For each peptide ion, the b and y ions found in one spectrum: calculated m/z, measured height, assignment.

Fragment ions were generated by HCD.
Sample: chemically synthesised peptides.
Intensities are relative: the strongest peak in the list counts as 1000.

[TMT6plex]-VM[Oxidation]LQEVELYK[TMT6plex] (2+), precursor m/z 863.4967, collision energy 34
329.239, 1000 = b1;
376.276, 910 = y1;
476.274, 310 = b2;
539.339, 710 = y2;
589.358, 170 = b3;
652.423, 610 = y3;
717.417, 180 = b4;
781.466, 540 = y4;
846.459, 250 = b5;
880.534, 400 = y5;
945.528, 120 = b6;
1009.577, 310 = y6;
1074.570, 150 = b7;
1137.635, 180 = y7;
1187.654, 110 = b8;
1250.719, 110 = y8;
1350.718, 40 = b9;
1397.755, 40 = y9

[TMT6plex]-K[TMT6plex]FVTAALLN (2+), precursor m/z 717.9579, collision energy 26
133.061, 20 = y1;
246.145, 60 = y2;
359.229, 10 = y3;
467.810, 20 = b4(2+);
503.328, 60 = b5(2+);
538.847, 330 = b6(2+);
595.389, 1000 = b7(2+);
651.931, 860 = b8(2+);
833.565, 20 = b3;
934.613, 10 = b4;
1005.650, 20 = b5;
1076.687, 50 = b6;
1189.771, 70 = b7

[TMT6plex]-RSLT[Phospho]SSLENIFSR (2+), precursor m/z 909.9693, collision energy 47
175.119, 1000 = y1;
262.151, 270 = y2;
386.271, 510 = b1;
409.219, 290 = y3;
473.303, 110 = b2;
522.303, 140 = y4;
636.346, 370 = y5;
765.389, 80 = y6;
878.473, 70 = y7;
965.505, 80 = y8;
1052.537, 160 = y9

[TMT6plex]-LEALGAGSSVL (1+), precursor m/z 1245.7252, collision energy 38
343.254, 330 = b1;
472.297, 1000 = b2;
543.334, 920 = b3;
656.418, 440 = b4;
713.440, 520 = b5;
784.477, 200 = b6;
841.498, 160 = b7;
928.530, 110 = b8;
1015.562, 90 = b9;
1114.631, 20 = b10

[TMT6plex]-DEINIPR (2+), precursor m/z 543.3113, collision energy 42
175.119, 280 = y1;
272.172, 310 = y2;
345.197, 200 = b1;
385.256, 60 = y3;
474.240, 460 = b2;
499.299, 70 = y4;
587.324, 380 = b3;
612.383, 160 = y5;
701.367, 1000 = b4;
741.425, 310 = y6;
814.451, 140 = b5

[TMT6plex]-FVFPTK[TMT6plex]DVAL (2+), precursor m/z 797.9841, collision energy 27
377.239, 371 = b1;
476.307, 457 = b2;
589.871, 114 = b6(2+);
623.375, 457 = b3;
647.384, 1000 = b7(2+);
696.918, 657 = b8(2+);
732.437, 771 = b9(2+);
972.593, 314 = y7;
1119.661, 200 = y8;
1218.729, 114 = y9

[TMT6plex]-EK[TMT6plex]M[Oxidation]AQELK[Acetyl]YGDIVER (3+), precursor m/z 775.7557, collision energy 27
175.119, 510 = y1;
304.162, 70 = y2;
358.739, 80 = b2(2+);
359.213, 120 = b1;
403.230, 100 = y3;
432.257, 50 = b3(2+);
467.775, 120 = b4(2+);
511.269, 100 = y8(2+);
516.314, 870 = y4;
531.805, 370 = b5(2+);
567.811, 40 = y9(2+);
596.326, 540 = b6(2+);
631.341, 90 = y5;
652.868, 480 = b7(2+);
688.362, 430 = y6;
737.921, 1000 = b8(2+);
819.452, 230 = b9(2+);
847.963, 80 = b10(2+);
851.426, 660 = y7;
905.477, 760 = b11(2+);
962.019, 180 = b12(2+);
1011.553, 50 = b13(2+);
1021.531, 290 = y8;
1076.074, 120 = b14(2+);
1134.615, 220 = y9;
1263.658, 120 = y10

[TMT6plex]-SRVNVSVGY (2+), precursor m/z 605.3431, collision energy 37
182.081, 380 = y1;
239.103, 420 = y2;
338.171, 20 = y3;
343.711, 190 = b4(2+);
393.245, 120 = b5(2+);
436.761, 1000 = b6(2+);
473.303, 60 = b2;
486.295, 260 = b7(2+);
514.806, 320 = b8(2+);
572.372, 40 = b3;
686.415, 120 = b4;
785.483, 100 = b5;
872.515, 480 = b6;
893.484, 40 = y8;
971.584, 120 = b7;
1028.605, 120 = b8

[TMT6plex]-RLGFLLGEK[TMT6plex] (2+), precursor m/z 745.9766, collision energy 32
376.276, 1000 = y1;
386.271, 630 = b1;
499.355, 60 = b2;
505.318, 80 = y2;
556.377, 50 = b3;
558.342, 110 = b8(2+);
562.340, 400 = y3;
675.424, 270 = y4;
703.445, 90 = b4;
788.508, 180 = y5;
816.529, 90 = b5;
929.613, 100 = b6;
935.576, 50 = y6;
986.635, 60 = b7;
992.598, 160 = y7;
1105.682, 360 = y8;
1115.677, 230 = b8

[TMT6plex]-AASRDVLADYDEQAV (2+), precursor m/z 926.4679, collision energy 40
118.086, 120 = y1;
189.123, 50 = y2;
301.207, 130 = b1;
372.244, 60 = b2;
459.276, 30 = b3;
471.782, 80 = b7(2+);
507.301, 110 = b8(2+);
564.814, 1000 = b9(2+);
615.378, 20 = b4;
646.346, 100 = b10(2+);
703.859, 970 = b11(2+);
730.405, 120 = b5;
768.381, 260 = b12(2+);
829.473, 30 = b6;
832.410, 90 = b13(2+);
942.557, 40 = b7;
1013.594, 50 = b8;
1128.621, 270 = b9;
1291.684, 30 = b10;
1406.711, 190 = b11;
1480.691, 20 = y13

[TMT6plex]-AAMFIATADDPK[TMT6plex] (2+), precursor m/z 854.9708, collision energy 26
301.207, 40 = b1;
372.244, 30 = b2;
376.276, 80 = y1;
473.328, 1000 = y2;
503.285, 70 = b3;
588.355, 90 = y3;
650.353, 80 = b4;
703.382, 20 = y4;
763.437, 130 = b5;
774.419, 20 = y5;
834.474, 90 = b6;
875.467, 40 = y6;
935.522, 40 = b7;
946.504, 60 = y7;
1006.559, 20 = b8;
1059.588, 30 = y8;
1121.586, 60 = b9;
1206.657, 10 = y9;
1236.613, 320 = b10;
1337.697, 20 = y10